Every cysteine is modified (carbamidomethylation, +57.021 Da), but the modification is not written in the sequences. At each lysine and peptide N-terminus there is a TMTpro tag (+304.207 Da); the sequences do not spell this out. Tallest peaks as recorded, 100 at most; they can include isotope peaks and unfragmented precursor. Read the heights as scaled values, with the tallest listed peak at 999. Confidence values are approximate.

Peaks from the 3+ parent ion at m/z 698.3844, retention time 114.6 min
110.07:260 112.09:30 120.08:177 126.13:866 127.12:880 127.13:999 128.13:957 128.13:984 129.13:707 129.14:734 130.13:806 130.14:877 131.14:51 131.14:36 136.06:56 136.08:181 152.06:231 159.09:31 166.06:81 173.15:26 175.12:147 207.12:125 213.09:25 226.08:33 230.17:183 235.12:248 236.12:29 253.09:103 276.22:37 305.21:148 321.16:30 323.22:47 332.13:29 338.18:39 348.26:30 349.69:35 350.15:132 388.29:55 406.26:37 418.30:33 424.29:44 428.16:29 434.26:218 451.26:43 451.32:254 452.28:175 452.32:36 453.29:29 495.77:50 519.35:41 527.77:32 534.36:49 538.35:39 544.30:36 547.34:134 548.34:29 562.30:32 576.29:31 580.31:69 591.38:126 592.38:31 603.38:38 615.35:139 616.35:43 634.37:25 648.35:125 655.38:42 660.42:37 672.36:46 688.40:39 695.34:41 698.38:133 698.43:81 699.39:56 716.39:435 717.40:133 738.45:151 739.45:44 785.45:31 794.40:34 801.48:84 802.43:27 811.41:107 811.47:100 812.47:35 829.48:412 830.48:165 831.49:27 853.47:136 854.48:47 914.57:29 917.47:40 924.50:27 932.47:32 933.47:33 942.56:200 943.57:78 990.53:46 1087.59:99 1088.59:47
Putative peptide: FYTLIPHDFGM(ox)K
Match confidence: near certain
Competing matches: -
Modified residues: oxidation on M11
Formula: C87[13C]14H151N17[15N]4O24S
Calculated mass: 2092.1313 Da
Mass error: +0.1 ppm
Intensity explained: 80%
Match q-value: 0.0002
Species: Homo sapiens
Marked peaks: imm H 110.07 | imm F 120.08 | reporter ion 126.13 | reporter ion 127.12 | reporter ion 127.13 | reporter ion 128.13 | reporter ion 128.13 | reporter ion 129.13 | reporter ion 129.14 | reporter ion 130.13 | reporter ion 130.14 | reporter ion 131.14 | reporter ion 131.14 | imm Y 136.08 | tag ion 305.21 | int. PHD 350.15 | a1 424.29 | y1 451.32 | b1 452.28 | y1 isotope 452.32 | b1 isotope 453.29 | y6-CH4SO++ 495.77 | y6++ 527.77 | y2-CH4SO 534.36 | y7-CH4SO++ 544.30 | y7++ 576.29 | y3-CH4SO 591.38 | y3-CH4SO isotope 592.38 | b2 615.35 | b2 isotope 616.35 | y3 655.38 | a3 688.40 | prec+++ 698.38 | b3 716.39 | b3 isotope 717.40 | y4-CH4SO 738.45 | y4-CH4SO isotope 739.45 | a4 801.48 | b4-H2O 811.47 | b4-H2O isotope 812.47 | b4 829.48 | b4 isotope 830.48 | b4 2nd isotope 831.49 | y5-CH4SO 853.47 | y5-CH4SO isotope 854.48 | a5 914.57 | y5 917.47 | b5 942.56 | b5 isotope 943.57 | y6-CH4SO 990.53 | y7-CH4SO 1087.59 | y7-CH4SO isotope 1088.59

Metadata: Source species: Homo sapiens. Protein digestion was performed with trypsin. Acquired on Orbitrap Exploris 480 with HCD.